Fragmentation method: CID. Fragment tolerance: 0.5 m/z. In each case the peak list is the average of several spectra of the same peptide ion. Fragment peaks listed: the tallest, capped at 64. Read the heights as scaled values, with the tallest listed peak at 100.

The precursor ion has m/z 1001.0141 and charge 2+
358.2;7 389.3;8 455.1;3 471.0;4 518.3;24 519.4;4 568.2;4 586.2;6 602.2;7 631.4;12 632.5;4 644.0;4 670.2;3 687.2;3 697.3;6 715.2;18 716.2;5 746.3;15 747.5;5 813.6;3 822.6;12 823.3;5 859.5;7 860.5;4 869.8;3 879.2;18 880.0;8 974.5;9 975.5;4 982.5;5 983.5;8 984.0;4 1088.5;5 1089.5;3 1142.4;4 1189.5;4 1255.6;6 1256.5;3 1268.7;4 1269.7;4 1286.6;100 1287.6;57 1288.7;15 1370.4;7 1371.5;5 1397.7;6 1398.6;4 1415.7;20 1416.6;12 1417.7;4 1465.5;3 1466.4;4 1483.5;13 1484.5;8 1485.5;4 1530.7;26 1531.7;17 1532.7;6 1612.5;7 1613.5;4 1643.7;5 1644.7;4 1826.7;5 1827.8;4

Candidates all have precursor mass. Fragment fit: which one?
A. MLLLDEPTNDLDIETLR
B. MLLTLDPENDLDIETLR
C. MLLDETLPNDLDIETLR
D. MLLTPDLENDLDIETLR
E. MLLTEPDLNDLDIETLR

Option A, MLLLDEPTNDLDIETLR. Match counts for b and y ions: 25 for A, 19 for B, 18 for C, 17 for D and 17 for E.

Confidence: high
Interpreted peaks:
389.3: y3
518.3: y4
631.4: y5
746.3: y6
859.5: y7
974.5: y8
1088.5: y9
1189.5: y10
1286.6: y11
644.0: y11++
1415.7: y12
1530.7: y13
1643.7: y14
822.6: y14++
879.2: y15++
358.2: b3
715.2: b6
1142.4: b10
1255.6: b11
1268.7: y11-H2O
1397.7: y12-H2O
568.2: b5-H2O
697.3: b6-H2O
519.4: y4 M+1
632.5: y5 M+1
716.2: b6 M+1
860.5: y7 M+1
975.5: y8 M+1
1089.5: y9 M+1
1256.5: b11 M+1
1287.6: y11 M+1
1416.6: y12 M+1
1531.7: y13 M+1
1644.7: y14 M+1